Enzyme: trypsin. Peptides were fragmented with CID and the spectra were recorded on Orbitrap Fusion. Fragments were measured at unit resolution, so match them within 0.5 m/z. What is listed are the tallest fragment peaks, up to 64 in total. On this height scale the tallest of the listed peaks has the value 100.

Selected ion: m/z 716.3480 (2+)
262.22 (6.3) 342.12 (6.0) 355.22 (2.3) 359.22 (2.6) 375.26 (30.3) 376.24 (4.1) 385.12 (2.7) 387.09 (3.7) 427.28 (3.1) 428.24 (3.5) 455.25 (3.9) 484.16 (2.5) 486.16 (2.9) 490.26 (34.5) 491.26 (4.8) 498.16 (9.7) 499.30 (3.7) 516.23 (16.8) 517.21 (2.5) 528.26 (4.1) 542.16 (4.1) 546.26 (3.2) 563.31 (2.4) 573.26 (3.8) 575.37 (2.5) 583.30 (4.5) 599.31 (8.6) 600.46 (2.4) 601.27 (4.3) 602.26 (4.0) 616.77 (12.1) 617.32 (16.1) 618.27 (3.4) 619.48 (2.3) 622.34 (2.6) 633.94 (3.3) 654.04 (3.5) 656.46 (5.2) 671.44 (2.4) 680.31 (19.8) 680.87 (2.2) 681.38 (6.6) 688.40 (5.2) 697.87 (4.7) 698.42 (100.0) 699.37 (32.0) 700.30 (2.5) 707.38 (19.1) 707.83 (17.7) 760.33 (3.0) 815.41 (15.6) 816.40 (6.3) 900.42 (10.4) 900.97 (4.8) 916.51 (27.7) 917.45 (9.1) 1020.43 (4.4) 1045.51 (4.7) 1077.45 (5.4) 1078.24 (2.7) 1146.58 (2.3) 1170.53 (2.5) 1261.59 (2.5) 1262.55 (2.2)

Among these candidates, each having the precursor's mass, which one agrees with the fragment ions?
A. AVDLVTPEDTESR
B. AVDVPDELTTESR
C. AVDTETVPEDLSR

Answer: C, AVDTETVPEDLSR. Looking at matched b and y ions, we get 8 for A, 6 for B and 14 for C.

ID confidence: 0.98
Ions assigned: 262.22: y2; 375.26: y3; 490.26: y4; 815.41: y7; 916.51: y8; 1045.51: y9; 1146.58: y10; 1261.59: y11; 680.87: y12++; 387.09: b4; 516.23: b5; 617.32: b6; 1170.53: b11; 601.27: y5-H2O; 498.16: b5-H2O; 599.31: b6-H2O; 698.42: b7-H2O; 359.22: a4; 688.40: a7; 707.38: precursor-H2O++; 376.24: y3 M+1; 491.26: y4 M+1; 499.30: b5-H2O M+1; 517.21: b5 M+1; 600.46: b6-H2O M+1; 618.27: b6 M+1; 699.37: b7-H2O M+1; 816.40: y7 M+1; 917.45: y8 M+1; 1262.55: y11 M+1